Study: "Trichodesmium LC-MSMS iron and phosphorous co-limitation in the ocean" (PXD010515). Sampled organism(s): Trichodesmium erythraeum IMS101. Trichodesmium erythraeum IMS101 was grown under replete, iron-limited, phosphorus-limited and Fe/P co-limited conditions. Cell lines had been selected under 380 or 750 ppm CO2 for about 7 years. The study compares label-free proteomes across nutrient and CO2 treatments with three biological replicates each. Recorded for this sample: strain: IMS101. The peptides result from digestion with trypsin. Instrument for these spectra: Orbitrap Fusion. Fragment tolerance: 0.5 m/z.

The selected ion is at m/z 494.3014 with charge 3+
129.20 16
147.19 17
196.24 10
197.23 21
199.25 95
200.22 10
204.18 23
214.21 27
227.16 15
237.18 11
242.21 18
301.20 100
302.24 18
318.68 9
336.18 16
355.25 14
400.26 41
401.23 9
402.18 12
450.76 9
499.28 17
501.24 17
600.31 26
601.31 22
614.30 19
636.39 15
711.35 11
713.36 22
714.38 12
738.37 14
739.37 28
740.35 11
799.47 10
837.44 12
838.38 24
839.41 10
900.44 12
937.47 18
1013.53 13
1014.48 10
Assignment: LIQILTYHVVPGK (confidence 0.99)
Modified residues: none | Calculated monoisotopic mass: 1479.8813 Da | Error: +0.7 ppm | Intensity explained: 52% | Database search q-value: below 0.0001 | From protein: Beta-Ig-H3/fasciclin (Tery_3372, Q10Z50) | Residues the ladder does not order: none
Ion assignments: 147.19 y1 +K | 204.18 y2 +G | 301.20 y3 +P | 400.26 y4 +V | 499.28 y5 +V | 636.39 y6 +H | 318.68 y6(2+) | 799.47 y7 +Y | 900.44 y8 +T | 450.76 y8(2+) | 1013.53 y9 +L | 227.16 b2 +LI | 355.25 b3 +Q | 129.20 y1-H2O | 199.25 a2 | 401.23 y4 M+1 | 1014.48 y9 M+1